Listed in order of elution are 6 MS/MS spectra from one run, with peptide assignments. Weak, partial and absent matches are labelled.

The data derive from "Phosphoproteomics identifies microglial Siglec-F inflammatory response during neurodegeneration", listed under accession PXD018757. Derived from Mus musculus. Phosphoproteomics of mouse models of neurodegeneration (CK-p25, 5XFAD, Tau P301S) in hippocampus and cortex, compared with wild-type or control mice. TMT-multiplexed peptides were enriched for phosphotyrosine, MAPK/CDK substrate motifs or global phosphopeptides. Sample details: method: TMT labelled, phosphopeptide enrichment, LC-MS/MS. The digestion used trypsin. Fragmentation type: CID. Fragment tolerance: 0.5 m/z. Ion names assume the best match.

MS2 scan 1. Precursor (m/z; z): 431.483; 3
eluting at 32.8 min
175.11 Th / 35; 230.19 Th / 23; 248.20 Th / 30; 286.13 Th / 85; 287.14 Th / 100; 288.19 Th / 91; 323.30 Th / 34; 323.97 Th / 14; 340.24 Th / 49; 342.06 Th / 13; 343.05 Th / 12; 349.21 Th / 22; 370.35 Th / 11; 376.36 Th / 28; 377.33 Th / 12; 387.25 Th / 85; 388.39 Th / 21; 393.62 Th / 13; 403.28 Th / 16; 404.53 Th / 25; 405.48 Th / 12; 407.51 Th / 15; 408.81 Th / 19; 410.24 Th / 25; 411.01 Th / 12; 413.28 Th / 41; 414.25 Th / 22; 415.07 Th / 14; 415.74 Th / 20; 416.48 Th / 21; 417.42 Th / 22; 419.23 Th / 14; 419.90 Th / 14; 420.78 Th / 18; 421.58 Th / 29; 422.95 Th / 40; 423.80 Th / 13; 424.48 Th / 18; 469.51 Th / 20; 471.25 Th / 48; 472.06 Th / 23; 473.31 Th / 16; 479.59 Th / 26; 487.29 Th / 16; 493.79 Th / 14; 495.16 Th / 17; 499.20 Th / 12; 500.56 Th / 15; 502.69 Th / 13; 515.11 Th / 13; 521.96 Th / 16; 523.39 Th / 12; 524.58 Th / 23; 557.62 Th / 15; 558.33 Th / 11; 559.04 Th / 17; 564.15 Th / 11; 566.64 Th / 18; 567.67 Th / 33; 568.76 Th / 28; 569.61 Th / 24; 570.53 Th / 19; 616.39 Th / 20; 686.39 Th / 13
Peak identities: nothing assigned
Proposed peptides: no confident match

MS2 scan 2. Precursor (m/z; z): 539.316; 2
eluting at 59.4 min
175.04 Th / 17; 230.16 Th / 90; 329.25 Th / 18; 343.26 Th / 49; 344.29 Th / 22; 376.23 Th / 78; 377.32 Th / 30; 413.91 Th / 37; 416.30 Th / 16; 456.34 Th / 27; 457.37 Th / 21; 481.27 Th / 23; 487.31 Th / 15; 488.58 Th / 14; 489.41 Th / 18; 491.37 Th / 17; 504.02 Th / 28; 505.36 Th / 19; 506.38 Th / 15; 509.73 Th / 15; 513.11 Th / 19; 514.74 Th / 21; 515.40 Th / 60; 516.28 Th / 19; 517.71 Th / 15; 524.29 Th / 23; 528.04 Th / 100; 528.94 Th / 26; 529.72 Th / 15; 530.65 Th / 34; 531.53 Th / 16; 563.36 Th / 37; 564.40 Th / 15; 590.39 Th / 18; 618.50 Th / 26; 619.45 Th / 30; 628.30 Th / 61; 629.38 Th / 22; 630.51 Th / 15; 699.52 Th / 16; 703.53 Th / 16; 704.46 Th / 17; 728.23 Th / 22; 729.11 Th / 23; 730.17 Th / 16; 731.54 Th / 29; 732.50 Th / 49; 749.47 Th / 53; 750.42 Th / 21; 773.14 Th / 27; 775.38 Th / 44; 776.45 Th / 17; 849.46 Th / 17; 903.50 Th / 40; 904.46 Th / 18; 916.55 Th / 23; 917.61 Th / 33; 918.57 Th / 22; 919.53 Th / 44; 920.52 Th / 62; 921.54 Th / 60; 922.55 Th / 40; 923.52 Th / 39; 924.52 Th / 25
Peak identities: y1 (175.04), y4 (563.36), y6 (749.47), b1 (329.25), b3 (515.40), b4 (628.30), b5 (775.38), b6 (903.50), a3 (487.31), p-H2O^2 (530.65), b3 isotope (516.28), y4 isotope (564.40), b4 isotope (629.38), y6 isotope (750.42), b5 isotope (776.45), b6 isotope (904.46)
Proposed peptides:
1) [TMT6plex]-VGELFQR (50%)
2) none of these (50%)

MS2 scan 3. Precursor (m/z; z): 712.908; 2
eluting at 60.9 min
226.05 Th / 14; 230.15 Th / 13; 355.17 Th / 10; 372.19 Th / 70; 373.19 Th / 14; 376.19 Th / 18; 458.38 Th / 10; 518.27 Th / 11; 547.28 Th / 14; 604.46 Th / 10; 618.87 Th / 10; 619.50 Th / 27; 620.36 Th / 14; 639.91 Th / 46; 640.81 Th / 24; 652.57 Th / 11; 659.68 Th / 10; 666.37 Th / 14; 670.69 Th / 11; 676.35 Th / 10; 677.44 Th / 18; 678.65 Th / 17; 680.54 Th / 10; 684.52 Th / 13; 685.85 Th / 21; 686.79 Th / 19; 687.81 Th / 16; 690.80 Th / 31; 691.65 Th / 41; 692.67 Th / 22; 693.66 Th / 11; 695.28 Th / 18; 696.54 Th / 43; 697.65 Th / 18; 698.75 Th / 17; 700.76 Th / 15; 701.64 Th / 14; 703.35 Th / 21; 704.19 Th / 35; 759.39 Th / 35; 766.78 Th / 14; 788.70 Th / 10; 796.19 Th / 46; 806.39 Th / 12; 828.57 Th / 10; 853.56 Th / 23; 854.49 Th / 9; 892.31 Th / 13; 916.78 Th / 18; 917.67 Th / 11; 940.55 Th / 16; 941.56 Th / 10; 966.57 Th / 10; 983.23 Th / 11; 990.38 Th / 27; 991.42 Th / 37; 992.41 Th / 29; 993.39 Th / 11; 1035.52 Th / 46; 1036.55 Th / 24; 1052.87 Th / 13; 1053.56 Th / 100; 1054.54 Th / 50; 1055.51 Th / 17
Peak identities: y3 (372.19), y7 (806.39), b3 (619.50), b5 (853.56), b6 (940.55), b7 (1053.56), b9^2 (639.91), y3-NH3 or y6^2 (355.17), p-H2O^2 (704.19), y3 isotope (373.19), b3 isotope (620.36), b5 isotope (854.49), b6 isotope (941.56), b7 isotope (1054.54)
Proposed peptides:
1) [TMT6plex]-IYLPHSLPQQ (55%)
2) none of these (45%)

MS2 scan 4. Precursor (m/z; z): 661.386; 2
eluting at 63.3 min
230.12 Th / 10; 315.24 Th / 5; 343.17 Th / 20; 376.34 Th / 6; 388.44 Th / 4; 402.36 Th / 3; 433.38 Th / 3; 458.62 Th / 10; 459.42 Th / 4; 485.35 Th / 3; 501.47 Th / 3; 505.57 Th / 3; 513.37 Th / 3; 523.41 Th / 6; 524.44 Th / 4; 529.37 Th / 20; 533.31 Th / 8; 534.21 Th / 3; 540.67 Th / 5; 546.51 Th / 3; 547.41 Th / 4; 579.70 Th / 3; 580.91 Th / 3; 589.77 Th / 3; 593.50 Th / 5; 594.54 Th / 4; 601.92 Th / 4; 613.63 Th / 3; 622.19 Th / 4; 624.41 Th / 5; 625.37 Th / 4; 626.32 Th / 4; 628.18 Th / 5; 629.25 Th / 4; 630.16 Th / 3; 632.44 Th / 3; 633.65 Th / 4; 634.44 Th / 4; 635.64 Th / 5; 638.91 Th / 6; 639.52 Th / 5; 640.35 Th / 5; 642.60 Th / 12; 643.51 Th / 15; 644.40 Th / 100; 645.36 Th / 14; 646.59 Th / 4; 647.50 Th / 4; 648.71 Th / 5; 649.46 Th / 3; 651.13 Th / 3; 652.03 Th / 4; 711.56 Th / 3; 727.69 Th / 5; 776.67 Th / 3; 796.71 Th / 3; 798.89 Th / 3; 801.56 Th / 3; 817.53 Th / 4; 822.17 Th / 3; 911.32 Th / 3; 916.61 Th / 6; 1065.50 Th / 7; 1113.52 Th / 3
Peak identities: nothing assigned
Proposed peptides: not identified

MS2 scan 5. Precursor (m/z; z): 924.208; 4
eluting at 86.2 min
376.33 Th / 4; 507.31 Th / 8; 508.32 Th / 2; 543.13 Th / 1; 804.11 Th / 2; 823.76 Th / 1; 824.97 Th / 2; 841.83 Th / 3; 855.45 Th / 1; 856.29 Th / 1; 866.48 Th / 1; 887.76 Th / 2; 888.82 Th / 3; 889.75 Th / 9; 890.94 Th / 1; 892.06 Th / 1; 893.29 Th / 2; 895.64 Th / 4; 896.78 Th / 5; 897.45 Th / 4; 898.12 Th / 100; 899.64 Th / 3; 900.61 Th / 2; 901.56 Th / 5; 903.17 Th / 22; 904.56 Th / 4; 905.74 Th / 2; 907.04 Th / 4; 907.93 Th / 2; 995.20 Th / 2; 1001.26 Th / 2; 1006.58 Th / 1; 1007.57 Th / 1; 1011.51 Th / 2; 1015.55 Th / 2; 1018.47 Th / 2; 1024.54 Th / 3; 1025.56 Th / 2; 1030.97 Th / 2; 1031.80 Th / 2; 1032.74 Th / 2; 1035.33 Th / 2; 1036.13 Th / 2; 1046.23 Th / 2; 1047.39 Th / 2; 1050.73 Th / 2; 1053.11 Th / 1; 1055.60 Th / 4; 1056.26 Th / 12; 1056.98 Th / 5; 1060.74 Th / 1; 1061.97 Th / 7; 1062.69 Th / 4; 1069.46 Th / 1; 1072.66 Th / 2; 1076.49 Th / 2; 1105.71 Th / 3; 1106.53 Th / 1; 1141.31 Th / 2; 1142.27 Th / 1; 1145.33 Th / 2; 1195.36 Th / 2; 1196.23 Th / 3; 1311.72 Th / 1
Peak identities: nothing assigned
Proposed peptides: no reliable match

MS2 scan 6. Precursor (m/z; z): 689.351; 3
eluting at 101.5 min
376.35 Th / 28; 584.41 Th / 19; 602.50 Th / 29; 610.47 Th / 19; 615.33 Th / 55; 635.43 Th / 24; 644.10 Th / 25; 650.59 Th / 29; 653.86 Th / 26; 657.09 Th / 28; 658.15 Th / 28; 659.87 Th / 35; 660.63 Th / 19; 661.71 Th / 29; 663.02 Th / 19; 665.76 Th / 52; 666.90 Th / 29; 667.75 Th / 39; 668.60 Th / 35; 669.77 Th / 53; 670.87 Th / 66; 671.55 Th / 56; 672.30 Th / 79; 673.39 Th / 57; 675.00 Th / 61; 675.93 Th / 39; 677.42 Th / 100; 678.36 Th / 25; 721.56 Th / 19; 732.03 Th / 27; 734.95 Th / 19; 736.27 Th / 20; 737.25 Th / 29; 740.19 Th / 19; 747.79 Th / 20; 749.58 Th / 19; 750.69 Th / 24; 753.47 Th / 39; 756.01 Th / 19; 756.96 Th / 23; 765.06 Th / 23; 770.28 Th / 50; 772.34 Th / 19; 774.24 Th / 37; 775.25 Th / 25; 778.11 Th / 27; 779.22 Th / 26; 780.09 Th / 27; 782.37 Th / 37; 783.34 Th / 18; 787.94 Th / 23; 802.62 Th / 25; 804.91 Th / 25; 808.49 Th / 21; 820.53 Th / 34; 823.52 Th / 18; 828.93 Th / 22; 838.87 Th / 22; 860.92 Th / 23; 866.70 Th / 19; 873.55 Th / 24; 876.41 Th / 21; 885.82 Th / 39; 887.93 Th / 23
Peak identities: nothing assigned
Proposed peptides: no confident match